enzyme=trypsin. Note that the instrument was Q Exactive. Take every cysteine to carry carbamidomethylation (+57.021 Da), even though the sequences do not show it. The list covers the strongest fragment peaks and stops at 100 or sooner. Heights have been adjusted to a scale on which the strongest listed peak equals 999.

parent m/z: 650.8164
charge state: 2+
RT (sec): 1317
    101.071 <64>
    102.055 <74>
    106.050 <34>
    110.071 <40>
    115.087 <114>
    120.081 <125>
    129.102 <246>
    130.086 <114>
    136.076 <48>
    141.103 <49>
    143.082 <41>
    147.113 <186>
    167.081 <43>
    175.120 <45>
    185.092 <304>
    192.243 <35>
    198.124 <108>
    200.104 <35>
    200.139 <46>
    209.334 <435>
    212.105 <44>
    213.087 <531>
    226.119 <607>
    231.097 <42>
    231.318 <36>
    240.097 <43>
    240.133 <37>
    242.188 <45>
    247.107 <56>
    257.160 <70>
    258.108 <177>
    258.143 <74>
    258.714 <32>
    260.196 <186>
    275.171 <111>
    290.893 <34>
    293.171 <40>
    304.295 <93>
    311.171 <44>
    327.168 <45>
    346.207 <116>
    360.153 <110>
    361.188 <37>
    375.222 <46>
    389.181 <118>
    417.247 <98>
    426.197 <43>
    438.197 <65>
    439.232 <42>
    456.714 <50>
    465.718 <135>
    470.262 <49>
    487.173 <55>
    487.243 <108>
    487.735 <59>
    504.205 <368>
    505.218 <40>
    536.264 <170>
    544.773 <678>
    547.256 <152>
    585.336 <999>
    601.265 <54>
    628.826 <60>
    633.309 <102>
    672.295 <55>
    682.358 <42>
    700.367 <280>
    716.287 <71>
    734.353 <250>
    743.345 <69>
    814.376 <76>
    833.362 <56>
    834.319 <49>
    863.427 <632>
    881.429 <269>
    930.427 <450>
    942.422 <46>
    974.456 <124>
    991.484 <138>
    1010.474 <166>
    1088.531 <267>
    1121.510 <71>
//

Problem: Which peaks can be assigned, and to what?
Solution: Imm-Q = 101.071, int AA-28 = 115.087, y(1)-18 = 129.102, y(1)-17 = 130.086, Imm-Y = 136.076, int AA = 143.082, y(1) = 147.113, a(2) = 185.092, int PQ-28 = 198.124, int AQ = 200.104, b(2) = 213.087, int PQ = 226.119, int PAA = 240.133, y(2)-18 = 257.160, y(2)-17 = 258.143, y(2) = 275.171, y(6)^2 = 293.171, int PAAA = 311.171, y(3) = 346.207, int PQY = 389.181, y(4) = 417.247, b(4) = 438.197, int PAAAQ = 439.232, y(9)-18^2 = 487.243, y(9)-17^2 = 487.735, y(10)-17^2 = 536.264, y(10)^2 = 544.773, y(6) = 585.336, b(5) = 601.265, int PQYDPA = 672.295, y(7)-18 = 682.358, y(7) = 700.367, b(6) = 716.287, y(8) = 863.427, y(9)-17 = 974.456, y(9) = 991.484, y(10) = 1088.531

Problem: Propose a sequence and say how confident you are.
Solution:
- PDPQYDPAAAQK [firm]